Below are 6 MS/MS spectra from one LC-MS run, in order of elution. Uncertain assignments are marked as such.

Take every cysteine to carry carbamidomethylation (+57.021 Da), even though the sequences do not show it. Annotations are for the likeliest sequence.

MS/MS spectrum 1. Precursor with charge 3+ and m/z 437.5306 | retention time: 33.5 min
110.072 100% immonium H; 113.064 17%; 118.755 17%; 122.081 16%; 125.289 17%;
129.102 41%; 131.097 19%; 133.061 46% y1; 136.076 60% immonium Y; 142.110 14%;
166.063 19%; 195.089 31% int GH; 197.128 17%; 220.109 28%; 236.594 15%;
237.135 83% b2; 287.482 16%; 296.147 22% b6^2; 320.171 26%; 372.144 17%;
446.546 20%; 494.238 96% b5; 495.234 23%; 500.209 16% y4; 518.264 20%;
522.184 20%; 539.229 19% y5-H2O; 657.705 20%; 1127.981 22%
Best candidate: VHAEGPYGHETN [fairly confident]
Theoretical neutral mass: 1309.5687 Da; Mass error: +0.9 ppm; Intensity explained: 54%; Bonds covered: 5 of 11; Protein match: FAD-binding FR-type domain-containing protein (LOC112278480, A0A2K1IAC8); Measured neutral mass: 1309.570 Da; Specificity: one end was not made by the enzyme

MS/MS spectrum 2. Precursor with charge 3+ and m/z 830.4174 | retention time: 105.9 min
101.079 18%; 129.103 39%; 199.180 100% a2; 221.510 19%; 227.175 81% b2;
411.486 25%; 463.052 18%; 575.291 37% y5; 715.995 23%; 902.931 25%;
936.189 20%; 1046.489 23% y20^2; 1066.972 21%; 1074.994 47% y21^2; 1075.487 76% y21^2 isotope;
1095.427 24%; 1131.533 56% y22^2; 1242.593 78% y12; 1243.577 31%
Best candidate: IIIGCQSGGTMKPSPSLADGQQSR selected as M+1 [tentative]
Measured neutral mass: 2488.230 Da (M+1 peak)

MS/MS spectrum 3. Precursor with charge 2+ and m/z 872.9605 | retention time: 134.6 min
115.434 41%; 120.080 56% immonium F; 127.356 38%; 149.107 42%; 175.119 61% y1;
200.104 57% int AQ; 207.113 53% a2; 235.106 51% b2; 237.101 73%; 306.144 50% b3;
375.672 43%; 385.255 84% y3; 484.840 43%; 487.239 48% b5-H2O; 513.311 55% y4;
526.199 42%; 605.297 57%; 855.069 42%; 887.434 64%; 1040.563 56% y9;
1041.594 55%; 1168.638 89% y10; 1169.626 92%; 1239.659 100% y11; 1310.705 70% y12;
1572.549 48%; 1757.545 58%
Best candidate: SFAQAAQAEVEVQPLR selected as M+1 [confident]
Theoretical neutral mass: 1742.8951 Da; Intensity explained: 53%; Bonds covered: 9 of 15; Protein match: Eukaryotic translation initiation factor 3 subunit H (LOC112283534, A0A2K1KFZ9); Measured neutral mass: 1743.906 Da (M+1 peak)

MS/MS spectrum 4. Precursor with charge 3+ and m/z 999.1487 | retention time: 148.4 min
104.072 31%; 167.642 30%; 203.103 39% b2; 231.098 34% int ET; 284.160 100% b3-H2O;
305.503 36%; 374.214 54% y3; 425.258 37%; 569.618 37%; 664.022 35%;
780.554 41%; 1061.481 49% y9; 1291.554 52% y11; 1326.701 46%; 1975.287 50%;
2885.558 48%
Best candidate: TTVISSVDKWETEVQTEEENSEVQAR selected as M+1 [tentative]
Measured neutral mass: 2994.424 Da (M+1 peak)

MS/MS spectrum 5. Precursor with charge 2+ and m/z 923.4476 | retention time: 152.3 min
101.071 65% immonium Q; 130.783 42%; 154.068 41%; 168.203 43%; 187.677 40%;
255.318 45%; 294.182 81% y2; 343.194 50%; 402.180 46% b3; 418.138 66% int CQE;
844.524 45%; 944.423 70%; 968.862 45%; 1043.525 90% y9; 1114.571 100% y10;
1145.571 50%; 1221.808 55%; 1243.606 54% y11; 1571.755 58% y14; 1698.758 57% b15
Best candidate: ICQEAEASLDYSAIFK selected as M+1 [fairly confident]
Theoretical neutral mass: 1843.8662 Da; Intensity explained: 54%; Bonds covered: 7 of 15; Protein match: Pyruvate kinase (LOC112286572, A0A2K1K1G8); Measured neutral mass: 1844.881 Da (M+1 peak)

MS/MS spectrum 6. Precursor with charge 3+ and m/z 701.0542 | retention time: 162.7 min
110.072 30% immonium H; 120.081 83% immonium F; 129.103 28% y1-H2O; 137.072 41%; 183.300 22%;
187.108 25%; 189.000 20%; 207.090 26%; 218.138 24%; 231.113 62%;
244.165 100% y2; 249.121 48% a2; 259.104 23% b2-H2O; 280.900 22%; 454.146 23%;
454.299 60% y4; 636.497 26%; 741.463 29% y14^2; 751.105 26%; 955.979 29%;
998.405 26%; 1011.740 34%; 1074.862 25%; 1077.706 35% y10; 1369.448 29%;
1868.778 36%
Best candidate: EFNDNPAVHGILVQLPLPK [tentative]
Measured neutral mass: 2100.141 Da

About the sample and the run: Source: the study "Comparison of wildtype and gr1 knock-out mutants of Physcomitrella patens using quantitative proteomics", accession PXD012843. The sample was obtained from Physcomitrium patens. Recorded for this sample: material: protonema; treatment: high light; time: 1 h; mixed genotypes: wild type background (plastid roGFP2 sensor line) and gr1 knockout. Protein cleavage by trypsin. Instrument: Q Exactive (fragmentation by HCD).